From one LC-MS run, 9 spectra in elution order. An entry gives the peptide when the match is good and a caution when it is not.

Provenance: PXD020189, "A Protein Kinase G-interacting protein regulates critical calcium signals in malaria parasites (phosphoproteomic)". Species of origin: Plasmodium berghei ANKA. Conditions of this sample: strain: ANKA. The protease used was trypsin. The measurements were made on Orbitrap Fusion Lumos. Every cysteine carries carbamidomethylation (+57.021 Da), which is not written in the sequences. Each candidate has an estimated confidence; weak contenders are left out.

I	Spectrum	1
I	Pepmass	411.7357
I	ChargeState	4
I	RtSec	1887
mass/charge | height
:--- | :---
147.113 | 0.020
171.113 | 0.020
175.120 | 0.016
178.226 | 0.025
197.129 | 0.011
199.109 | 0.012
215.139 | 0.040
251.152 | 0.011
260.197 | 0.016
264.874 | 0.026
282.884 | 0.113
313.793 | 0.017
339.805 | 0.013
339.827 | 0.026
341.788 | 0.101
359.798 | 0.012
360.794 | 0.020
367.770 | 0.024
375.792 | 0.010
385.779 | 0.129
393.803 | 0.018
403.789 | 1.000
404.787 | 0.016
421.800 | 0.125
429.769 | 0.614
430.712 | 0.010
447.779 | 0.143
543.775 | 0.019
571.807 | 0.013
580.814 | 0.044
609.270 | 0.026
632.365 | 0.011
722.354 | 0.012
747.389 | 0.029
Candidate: LELKPTSKDEDKLK [90%]
Elemental formula: C72H126N18O25
Theoretical neutral mass: 1642.9142 Da
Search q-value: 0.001
Protein: SNF2 helicase, putative (PBANKA_1123500, A0A509AM22)
Protein's organism: Plasmodium berghei
Precursor neutral mass: 1642.914 Da
Order not fixed by the main ion series: L1-K4, P5-K8, E10-K12
Interpreted peaks:
  147.113 y1
  215.139 a2
  260.197 y2
  571.807 y10-18^2+
  580.814 y10^2+
  632.365 y5
  747.389 y6

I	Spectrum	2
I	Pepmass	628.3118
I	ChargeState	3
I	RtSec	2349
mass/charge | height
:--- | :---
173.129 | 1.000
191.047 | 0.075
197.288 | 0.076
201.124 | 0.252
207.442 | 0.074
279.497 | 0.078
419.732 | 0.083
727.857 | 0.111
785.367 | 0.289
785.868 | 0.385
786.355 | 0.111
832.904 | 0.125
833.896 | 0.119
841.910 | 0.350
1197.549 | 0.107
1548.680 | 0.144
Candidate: SILDKENECEKYNLK [90%]
Elemental formula: C80H131N21O29S
Theoretical neutral mass: 1881.9142 Da
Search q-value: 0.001
Protein: E1-E2 ATPase, putative (PBANKA_1361600, A0A509AQP0)
Protein's organism: Plasmodium berghei
Precursor neutral mass: 1881.914 Da
Order not fixed by the main ion series: S1-I2, K5-K15
Interpreted peaks:
  173.129 a2
  201.124 b2
  727.857 y11^2+
  785.367 y12^2+
  785.868 y12^2+ iso1
  832.904 y13-18^2+
  841.910 y13^2+

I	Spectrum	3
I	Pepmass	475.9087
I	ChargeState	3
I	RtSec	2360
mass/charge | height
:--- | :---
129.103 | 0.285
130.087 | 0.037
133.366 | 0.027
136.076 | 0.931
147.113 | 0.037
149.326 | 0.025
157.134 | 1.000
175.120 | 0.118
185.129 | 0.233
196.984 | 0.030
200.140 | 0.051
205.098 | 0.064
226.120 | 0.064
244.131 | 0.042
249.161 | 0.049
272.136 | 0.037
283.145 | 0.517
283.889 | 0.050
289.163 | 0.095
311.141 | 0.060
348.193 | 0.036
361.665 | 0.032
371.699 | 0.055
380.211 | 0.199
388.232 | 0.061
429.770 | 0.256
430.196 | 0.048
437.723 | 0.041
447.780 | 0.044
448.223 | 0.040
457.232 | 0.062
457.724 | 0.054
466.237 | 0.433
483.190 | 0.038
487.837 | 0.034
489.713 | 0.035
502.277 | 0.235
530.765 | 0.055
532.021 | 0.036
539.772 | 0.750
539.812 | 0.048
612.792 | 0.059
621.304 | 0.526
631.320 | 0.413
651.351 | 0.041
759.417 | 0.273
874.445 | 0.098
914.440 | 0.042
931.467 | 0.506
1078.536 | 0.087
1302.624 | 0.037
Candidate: AIYFGDKENVNR [99%]
Elemental formula: C63H96N18O20
Theoretical neutral mass: 1424.7048 Da
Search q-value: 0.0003
Protein: Eukaryotic translation initiation factor 3 subunit A (PBANKA_1428700, A0A509AUK4)
Protein's organism: Plasmodium berghei
Precursor neutral mass: 1424.704 Da
Order not fixed by the main ion series: A1-I2
Interpreted peaks:
  136.076 imm(Y)
  157.134 a2
  175.120 y1
  185.129 b2
  205.098 FG internal
  244.131 DK internal
  272.136 y2-17
  283.145 YF-28 internal
  289.163 y2
  311.141 YF internal
  348.193 b3
  371.699 y6-17^2+
  380.211 y6^2+
  388.232 y3
  430.196 GDKE internal
  437.723 y7^2+
  448.223 FGDK internal
  457.232 y8-18^2+
  457.724 y8-17^2+
  466.237 y8^2+
  483.190 YFGD internal
  502.277 y4
  530.765 y9-18^2+
  539.772 y9^2+
  612.792 y10-17^2+
  621.304 y10^2+
  631.320 y5
  759.417 y6
  874.445 y7
  914.440 y8-17
  931.467 y8
  1078.536 y9

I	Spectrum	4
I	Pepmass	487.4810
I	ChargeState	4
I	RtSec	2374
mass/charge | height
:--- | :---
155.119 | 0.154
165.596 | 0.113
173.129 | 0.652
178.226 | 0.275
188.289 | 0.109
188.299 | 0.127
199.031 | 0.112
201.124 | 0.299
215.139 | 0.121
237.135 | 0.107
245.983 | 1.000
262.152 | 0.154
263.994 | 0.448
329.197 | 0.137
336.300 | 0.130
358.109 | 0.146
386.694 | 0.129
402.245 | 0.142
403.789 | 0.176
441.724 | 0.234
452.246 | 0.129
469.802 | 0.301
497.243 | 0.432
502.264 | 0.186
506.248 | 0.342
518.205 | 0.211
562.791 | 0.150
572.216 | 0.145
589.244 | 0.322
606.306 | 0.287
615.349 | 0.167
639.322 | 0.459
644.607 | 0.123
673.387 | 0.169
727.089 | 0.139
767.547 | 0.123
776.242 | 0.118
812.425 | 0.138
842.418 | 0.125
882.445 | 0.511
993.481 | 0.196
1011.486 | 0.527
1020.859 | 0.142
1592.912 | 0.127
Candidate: DKNCAFSIEGSVHNSGPK [90%]
Elemental formula: C81H127N25O29S
Theoretical neutral mass: 1945.8952 Da
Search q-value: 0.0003
Protein: DNA-directed DNA polymerase (PBANKA_1129100, A0A509AL31)
Protein's organism: Plasmodium berghei
Precursor neutral mass: 1945.895 Da
Order not fixed by the main ion series: D1-C4, G10-V12, N14-K18
Interpreted peaks:
  441.724 y9^2+
  497.243 y10-18^2+
  502.264 y5
  506.248 y10^2+
  518.205 b4
  562.791 y11^2+
  572.216 b5-17
  589.244 b5
  606.306 y12^2+
  639.322 y6
  882.445 y9
  993.481 y10-18
  1011.486 y10

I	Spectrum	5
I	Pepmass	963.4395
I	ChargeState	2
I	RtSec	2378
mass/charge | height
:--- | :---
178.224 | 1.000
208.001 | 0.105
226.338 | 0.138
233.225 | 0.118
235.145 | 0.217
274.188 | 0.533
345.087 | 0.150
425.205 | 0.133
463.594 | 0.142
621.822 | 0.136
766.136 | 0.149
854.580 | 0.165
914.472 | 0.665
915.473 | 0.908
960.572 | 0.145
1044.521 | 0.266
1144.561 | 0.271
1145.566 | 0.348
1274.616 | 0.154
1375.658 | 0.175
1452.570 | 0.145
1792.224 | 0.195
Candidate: VYDSSTETEPNTNVDVR [60%]
Precursor neutral mass: 1924.864 Da
Interpreted peaks:
  235.145 a2
  274.188 y2
  914.472 y8
  1144.561 y10
  1145.566 y10 iso1

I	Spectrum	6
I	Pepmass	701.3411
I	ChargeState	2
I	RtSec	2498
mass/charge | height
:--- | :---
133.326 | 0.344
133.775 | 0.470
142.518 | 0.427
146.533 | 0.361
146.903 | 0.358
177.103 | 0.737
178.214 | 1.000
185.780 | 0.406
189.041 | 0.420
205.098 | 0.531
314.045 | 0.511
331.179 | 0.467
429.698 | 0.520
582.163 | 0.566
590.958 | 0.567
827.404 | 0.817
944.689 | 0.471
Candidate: GFEQLNNDLHSK [60%]
Precursor neutral mass: 1400.668 Da
Interpreted peaks:
  177.103 a2
  205.098 b2
  827.404 y7

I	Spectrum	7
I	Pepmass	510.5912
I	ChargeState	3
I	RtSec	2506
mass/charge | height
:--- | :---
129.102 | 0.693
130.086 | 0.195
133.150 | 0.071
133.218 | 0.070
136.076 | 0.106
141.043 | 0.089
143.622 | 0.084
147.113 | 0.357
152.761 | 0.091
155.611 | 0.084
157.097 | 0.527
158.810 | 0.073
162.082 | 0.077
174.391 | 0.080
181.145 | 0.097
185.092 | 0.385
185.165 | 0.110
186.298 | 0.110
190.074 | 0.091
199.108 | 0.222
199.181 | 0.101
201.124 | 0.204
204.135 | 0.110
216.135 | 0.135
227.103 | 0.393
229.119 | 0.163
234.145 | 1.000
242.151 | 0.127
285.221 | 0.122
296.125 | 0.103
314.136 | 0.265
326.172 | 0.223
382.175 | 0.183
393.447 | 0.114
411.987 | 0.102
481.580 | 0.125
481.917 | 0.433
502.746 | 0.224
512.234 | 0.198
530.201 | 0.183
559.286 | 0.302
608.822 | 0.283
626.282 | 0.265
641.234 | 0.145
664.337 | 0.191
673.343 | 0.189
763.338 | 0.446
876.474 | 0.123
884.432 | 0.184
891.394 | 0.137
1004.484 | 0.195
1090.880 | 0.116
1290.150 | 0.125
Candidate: SPEVLLQHNYDSK [99%]
Elemental formula: C67H104N18O23
Theoretical neutral mass: 1528.7522 Da
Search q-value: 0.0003
Protein: Serine/threonine protein kinase, putative (PBANKA_1306900, A0A509AP72)
Protein's organism: Plasmodium berghei
Precursor neutral mass: 1528.752 Da
Order not fixed by the main ion series: Y10-D11
Interpreted peaks:
  129.102 y1-18
  130.086 y1-17
  136.076 imm(Y)
  147.113 y1
  157.097 a2
  185.092 b2
  199.108 PE-28 internal
  201.124 EV-28 internal
  216.135 y2-18
  227.103 PE internal
  229.119 EV internal
  234.145 y2
  242.151 LQ internal
  296.125 b3-18
  314.136 b3
  326.172 PEV internal
  382.175 y6^2+
  481.580 y12^3+
  502.746 y8^2+
  512.234 y4
  530.201 HNYD internal
  559.286 y9^2+
  608.822 y10^2+
  626.282 y5
  664.337 y11-18^2+
  673.343 y11^2+
  763.338 y6
  891.394 y7
  1004.484 y8

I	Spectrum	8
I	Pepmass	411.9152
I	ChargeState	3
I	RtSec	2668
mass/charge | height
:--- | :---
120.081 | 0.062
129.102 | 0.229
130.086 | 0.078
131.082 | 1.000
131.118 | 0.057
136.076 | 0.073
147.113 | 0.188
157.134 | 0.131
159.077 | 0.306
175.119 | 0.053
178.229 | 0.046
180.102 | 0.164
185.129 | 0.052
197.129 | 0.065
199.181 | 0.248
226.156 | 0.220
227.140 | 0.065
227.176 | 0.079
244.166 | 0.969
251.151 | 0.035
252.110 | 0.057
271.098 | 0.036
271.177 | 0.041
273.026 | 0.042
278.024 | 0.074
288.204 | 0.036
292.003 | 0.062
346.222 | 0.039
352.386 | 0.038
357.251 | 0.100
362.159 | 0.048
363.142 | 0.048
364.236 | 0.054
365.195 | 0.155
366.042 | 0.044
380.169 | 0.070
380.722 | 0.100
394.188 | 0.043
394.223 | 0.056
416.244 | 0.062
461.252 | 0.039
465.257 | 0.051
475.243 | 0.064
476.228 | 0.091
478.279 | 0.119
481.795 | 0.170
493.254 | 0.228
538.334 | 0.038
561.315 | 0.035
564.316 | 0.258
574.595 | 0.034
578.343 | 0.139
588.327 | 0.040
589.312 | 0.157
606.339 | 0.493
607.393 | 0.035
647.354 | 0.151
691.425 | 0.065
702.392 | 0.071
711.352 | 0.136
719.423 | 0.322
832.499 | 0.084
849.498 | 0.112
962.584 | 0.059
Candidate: SAILQNHIIPK [99%]
Elemental formula: C56H96N16O15
Theoretical neutral mass: 1232.7241 Da
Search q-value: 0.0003
Protein: Exoribonuclease, putative (PBANKA_0810600, A0A509ANH7)
Protein's organism: Plasmodium berghei
Precursor neutral mass: 1232.724 Da
Order not fixed by the main ion series: S1-A2, Q5-N6, H7-I8
Interpreted peaks:
  129.102 y1-18
  130.086 y1-17
  131.082 a2
  147.113 y1
  159.077 b2
  226.156 y2-18
  227.140 y2-17
  244.166 y2
  357.251 y3
  364.236 HII internal
  365.195 NHI internal
  380.169 QNH internal
  478.279 NHII internal
  481.795 y8^2+
  493.254 LQNH internal
  538.334 y9^2+
  607.393 y5
  849.498 y7
  962.584 y8

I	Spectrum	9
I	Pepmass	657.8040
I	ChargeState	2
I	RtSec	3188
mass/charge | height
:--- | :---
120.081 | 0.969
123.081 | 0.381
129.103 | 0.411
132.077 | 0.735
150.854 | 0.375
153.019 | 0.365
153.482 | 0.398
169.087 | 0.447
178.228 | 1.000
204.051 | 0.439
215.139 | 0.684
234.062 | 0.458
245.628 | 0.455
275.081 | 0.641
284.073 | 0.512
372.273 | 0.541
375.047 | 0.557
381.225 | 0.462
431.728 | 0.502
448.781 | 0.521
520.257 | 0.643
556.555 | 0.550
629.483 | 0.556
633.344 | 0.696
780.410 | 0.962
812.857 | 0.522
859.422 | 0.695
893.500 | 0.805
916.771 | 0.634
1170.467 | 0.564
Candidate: NCM(ox)LFIQNMK [99%]
Elemental formula: C55H91N15O16S3
Theoretical neutral mass: 1313.5930 Da
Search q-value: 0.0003
Protein: Glideosome-associated connector (PBANKA_1137800, A0A509APX7)
Protein's organism: Plasmodium berghei
Precursor neutral mass: 1313.593 Da
Order not fixed by the main ion series: N1-C2, Q7-K10
Interpreted peaks:
  120.081 imm(F)
  129.103 y1-18
  275.081 b2
  520.257 y4
  633.344 y5
  780.410 y6
  859.422 b7-64
  893.500 y7